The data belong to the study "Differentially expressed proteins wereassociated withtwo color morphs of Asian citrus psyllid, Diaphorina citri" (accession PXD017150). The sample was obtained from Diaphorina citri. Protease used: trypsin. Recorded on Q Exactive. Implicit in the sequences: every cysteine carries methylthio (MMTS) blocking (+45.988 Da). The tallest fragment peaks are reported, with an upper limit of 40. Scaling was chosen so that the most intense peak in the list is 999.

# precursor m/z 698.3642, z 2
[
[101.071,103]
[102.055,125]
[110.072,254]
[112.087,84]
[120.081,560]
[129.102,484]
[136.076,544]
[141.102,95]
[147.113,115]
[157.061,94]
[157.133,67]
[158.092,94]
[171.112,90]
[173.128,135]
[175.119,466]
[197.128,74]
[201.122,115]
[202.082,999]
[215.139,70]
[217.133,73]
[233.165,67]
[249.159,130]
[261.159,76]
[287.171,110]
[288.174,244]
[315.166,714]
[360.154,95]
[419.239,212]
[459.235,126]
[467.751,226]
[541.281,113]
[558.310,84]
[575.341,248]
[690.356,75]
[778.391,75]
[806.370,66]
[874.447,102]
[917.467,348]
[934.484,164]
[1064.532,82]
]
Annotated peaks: 175.119 is y1, 419.239 is y3, 575.341 is y4, 934.484 is y7, 467.751 is y7 2+, 541.281 is y8 2+, 202.082 is b2, 315.166 is b3, 158.092 is y1-NH3, 558.310 is y4-NH3, 917.467 is y7-NH3, 459.235 is y7-NH3 2+, 1064.532 is y8-NH3, 287.171 is a3, 233.165 is int(LF-CO), 261.159 is int(LF), 360.154 is int(PFD), 112.087 is Imm-R-NH3, 120.081 is Imm-F
Peptide candidates:
- SNLFPFDRPFR | 0.99
Formula: C66H94N18O16
Error: +3.1 ppm
Share of listed intensity explained: 61%
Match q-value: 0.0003
Protein: Allergen Cr-PI (LOC103514781, A0A1S4EI64)
Location: 933-943
Protein's organism: Diaphorina citri
Residues the ladder does not order: S1-N2, P5-D7, P9-F10